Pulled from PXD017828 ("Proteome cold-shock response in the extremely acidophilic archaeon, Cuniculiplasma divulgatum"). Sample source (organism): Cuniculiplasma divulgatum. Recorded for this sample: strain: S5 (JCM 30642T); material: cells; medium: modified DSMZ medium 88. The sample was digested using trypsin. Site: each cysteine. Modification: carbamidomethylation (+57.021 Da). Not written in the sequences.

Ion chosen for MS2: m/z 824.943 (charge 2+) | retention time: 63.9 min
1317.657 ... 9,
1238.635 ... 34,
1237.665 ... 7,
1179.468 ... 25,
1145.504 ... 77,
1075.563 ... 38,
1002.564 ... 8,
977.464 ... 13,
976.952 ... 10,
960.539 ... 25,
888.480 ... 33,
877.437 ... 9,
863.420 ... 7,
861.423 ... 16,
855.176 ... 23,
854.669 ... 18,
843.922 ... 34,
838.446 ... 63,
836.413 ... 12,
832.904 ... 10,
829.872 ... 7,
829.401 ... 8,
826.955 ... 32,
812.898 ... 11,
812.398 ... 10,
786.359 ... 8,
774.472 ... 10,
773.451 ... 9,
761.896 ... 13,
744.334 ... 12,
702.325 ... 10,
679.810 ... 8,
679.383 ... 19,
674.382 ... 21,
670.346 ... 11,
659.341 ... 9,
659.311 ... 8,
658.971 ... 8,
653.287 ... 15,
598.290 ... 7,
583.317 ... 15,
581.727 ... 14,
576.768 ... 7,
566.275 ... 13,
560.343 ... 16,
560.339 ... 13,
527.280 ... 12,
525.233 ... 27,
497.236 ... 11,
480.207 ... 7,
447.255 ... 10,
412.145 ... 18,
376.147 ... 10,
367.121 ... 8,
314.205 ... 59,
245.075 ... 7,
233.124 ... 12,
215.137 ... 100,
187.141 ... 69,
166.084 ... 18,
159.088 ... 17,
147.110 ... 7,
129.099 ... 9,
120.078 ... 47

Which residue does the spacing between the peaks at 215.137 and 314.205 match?
With a residue mass of 99.068, valine (V) matches the gap of 99.068.

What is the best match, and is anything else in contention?
#1 TLVPYDGETILNSVK | high

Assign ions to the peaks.
215.137 b2
187.141 a2
314.205 b3
1075.563 y10
1238.635 y11
960.539 y9
560.339 y5
447.255 y4
376.147 internal PYD
774.472 y7
659.341 y12-H2O^2+
1317.657 y12-H2O
147.110 y1

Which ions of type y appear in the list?
y1, y4, y5, y7, y9, y10 and y11.

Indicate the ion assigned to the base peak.
For m/z 215.137, the assignment is b2: the first 2 residues (TL), charge 1+.

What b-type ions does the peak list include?
b2 and b3.

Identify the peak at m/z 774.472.
The peak at m/z 774.472 is assigned to y7, which represents the last 7 residues (TILNSVK), charge 1+.